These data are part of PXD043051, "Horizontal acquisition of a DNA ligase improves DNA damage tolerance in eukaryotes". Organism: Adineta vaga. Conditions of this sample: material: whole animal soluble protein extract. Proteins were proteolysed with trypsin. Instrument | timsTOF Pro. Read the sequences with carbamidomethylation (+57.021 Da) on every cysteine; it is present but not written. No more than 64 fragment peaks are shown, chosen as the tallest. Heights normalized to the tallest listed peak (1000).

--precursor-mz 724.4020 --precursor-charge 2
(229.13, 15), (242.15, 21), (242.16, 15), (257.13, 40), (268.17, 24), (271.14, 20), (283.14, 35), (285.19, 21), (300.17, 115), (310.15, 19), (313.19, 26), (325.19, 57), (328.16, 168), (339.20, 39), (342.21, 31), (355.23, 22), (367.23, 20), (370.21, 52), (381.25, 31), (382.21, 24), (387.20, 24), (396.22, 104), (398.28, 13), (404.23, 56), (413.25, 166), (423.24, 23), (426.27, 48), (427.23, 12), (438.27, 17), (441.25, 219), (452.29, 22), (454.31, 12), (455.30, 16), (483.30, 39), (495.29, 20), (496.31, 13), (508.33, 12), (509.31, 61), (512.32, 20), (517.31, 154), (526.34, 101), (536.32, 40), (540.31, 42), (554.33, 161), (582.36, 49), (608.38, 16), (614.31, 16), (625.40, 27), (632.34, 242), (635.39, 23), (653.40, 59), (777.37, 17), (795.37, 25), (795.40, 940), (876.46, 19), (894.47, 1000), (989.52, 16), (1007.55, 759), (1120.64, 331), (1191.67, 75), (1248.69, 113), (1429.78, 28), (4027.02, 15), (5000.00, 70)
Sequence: GAAGALLVYDITQR, secure, 99%
Calculated monoisotopic mass: 1446.7831 Da; Error: +4.4 ppm; Matched intensity: 82%; Backbone bonds with an ion: 9 of 13; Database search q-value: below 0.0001; Stretches of unproven order: G1-A3, T12-R14
Labelled peaks: 404.23 -> y3 +TQR | 517.31 -> y4 +I | 632.34 -> y5 +D | 795.40 -> y6 +Y | 894.47 -> y7 +V | 1007.55 -> y8 +L | 1120.64 -> y9 +L | 1191.67 -> y10 +A | 1248.69 -> y11 +G | 257.13 -> b4 | 328.16 -> b5 +A | 441.25 -> b6 +L | 554.33 -> b7 +L | 653.40 -> b8 +V | 387.20 -> y3-NH3 | 876.46 -> y7-H2O | 310.15 -> b5-H2O | 423.24 -> b6-H2O | 536.32 -> b7-H2O | 635.39 -> b8-H2O | 300.17 -> a5 | 413.25 -> a6 | 526.34 -> a7 | 625.40 -> a8 | 242.15 -> internal GAL | 271.14 -> internal AAGA | 313.19 -> internal AGAL | 355.23 -> internal GALL